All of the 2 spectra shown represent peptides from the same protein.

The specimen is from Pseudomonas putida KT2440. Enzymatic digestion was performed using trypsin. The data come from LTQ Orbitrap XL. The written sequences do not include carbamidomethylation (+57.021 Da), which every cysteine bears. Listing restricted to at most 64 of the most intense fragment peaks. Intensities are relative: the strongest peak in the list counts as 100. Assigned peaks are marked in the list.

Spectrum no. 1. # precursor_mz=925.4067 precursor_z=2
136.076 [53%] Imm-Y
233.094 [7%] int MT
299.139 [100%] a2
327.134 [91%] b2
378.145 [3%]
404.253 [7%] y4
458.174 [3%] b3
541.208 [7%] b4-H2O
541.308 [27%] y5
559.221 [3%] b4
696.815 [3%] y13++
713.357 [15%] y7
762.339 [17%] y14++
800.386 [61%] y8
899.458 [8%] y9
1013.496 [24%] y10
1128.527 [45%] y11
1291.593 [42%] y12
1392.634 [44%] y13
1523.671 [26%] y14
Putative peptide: YYMTYDNVSGDHSGLK (fairly high) / YYMTYDNVSGDHSGIK (very low)

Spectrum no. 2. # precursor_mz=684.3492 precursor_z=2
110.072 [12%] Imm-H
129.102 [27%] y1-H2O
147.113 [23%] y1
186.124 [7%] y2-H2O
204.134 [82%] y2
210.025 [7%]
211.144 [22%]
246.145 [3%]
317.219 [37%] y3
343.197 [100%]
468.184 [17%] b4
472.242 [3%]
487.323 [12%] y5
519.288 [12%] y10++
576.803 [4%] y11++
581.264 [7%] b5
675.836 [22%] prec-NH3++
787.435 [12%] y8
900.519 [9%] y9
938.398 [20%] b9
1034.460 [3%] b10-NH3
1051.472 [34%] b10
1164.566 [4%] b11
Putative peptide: NTDHLNADGIIGK (high)

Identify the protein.
Outer membrane protein H1 (oprH, Q88NM2).

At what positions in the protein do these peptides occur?
NTDHLNADGIIGK (49-61), YYMTYDNVSGDHSGLK (78-93).

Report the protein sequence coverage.
A total of 29 of 201 residues (14%).